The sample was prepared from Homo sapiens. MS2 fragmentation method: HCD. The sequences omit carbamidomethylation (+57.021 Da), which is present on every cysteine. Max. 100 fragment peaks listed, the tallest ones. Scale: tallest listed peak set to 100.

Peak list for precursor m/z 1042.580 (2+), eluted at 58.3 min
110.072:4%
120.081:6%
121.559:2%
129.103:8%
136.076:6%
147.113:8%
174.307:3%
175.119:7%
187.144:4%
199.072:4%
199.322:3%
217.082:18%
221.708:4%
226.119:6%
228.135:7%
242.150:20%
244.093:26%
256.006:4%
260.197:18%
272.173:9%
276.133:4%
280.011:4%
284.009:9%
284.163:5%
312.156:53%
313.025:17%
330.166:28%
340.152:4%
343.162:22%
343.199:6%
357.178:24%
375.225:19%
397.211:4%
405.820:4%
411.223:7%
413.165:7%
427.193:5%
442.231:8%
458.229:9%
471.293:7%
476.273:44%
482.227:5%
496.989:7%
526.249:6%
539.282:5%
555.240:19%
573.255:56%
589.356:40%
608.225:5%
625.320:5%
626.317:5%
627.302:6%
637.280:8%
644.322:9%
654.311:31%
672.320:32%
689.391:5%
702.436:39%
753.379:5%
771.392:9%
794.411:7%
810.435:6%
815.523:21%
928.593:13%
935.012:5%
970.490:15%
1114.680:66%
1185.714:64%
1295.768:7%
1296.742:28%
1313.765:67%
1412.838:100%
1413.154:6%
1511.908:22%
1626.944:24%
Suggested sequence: DTIQDVVQAADLLLLTDLK
Confidence in the match: very strong
PTMs: none; Calculated mass: 2083.1413 Da; Taxon: Homo sapiens; Observed mass: 2083.145 Da; Stretches of unproven order: D1-T2, A10-L12
Fragment ions: {"1412.838": "y13", "1313.765": "y12", "1114.680": "y10", "1185.714": "y11", "573.255": "b5", "312.156": "b3-H2O", "476.273": "y4", "589.356": "y5", "702.436": "y6", "672.320": "b6", "654.311": "b6-H2O", "1296.742": "y12-NH3", "330.166": "b3", "244.093": "internal QD", "1626.944": "y15", "357.178": "internal IQD", "343.162": "internal QDV", "1511.908": "y14", "815.523": "y7", "242.150": "internal IQ", "555.240": "b5-H2O", "375.225": "y3", "260.197": "y2", "217.082": "b2", "970.490": "b9", "644.322": "a6", "771.392": "b7", "458.229": "b4", "129.103": "y1-H2O", "442.231": "internal QDVV", "147.113": "y1", "228.135": "internal VQ", "1295.768": "y12-H2O", "343.199": "internal TIQ", "753.379": "b7-H2O", "199.072": "b2-H2O"}